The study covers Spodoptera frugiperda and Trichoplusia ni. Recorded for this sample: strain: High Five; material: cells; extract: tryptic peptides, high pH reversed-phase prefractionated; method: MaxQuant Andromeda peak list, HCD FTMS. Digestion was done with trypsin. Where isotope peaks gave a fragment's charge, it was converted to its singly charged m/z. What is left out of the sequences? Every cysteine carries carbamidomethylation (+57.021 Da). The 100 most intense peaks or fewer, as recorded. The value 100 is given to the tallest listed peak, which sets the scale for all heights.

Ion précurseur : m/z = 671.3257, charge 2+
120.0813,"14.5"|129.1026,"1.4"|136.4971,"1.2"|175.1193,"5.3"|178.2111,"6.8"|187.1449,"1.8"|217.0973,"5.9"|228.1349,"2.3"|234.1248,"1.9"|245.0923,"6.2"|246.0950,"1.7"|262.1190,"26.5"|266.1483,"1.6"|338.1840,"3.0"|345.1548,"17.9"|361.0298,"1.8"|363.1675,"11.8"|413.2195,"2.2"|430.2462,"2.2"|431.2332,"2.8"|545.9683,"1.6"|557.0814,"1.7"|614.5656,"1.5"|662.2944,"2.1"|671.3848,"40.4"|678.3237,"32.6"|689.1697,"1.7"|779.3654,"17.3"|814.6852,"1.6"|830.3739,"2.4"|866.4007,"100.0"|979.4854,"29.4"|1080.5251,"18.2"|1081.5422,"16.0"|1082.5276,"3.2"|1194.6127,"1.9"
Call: FNTISTPNEYR
Match probability: 0.99
Mods: none; Calculated mass: 1340.6361 Da; Precursor error: +0.6 ppm; Explained intensity: 73%; Protein match: Uncharacterized protein LOC113503897 (LOC113503897, A0A7E5WM74); Order taken from the database: F1-N2, P7-E9
Ion assignments:
y1	175.1193
y2	338.1840
y5	678.3237
y6	779.3654
y7	866.4007
y8	979.4854
y9	1080.5251
b2	262.1190
b3	363.1675
b2-NH3	245.0923
b3-H2O	345.1548
a2	234.1248
imm(F)	120.0813
b2-NH3 isotope	246.0950